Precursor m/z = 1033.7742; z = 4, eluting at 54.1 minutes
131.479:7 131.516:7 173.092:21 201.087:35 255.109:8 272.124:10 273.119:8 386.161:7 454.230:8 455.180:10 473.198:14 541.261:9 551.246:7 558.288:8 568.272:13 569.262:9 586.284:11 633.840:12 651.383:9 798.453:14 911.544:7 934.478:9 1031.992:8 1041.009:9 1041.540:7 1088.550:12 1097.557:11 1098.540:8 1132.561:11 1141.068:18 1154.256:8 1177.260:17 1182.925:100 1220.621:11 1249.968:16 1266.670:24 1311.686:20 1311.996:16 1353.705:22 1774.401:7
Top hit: AEANSIPGLEILADRVQC(+71.04)SHGSATSSISPEEIFYLLSR
Probability: 30%
Alternatives: none
Matched peaks: a2 at 173.09, b2 at 201.09, ANS-H2O internal at 255.11, b3 at 272.12, ANS internal at 273.12, b4 at 386.16, b5 at 473.20, a6 at 558.29, b6-H2O at 568.27, b6-NH3 at 569.26, b6 at 586.28, y10 2+ at 633.84, y5 at 651.38, y6 at 798.45, y7 at 911.54, b20 2+ at 1088.55, y32 3+ at 1182.93, y33 3+ at 1220.62, y10 at 1266.67, y11 at 1353.71

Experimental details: The sample was prepared from Akkermansia muciniphila ATCC BAA-835. Recorded for this sample: strain: MucT (ATCC BAA-835); material: cells; medium: basal medium; treatment: vehicle control; time: 12 h. Proteolysis was carried out with trypsin. Acquisition: HCD on Orbitrap Exploris 480.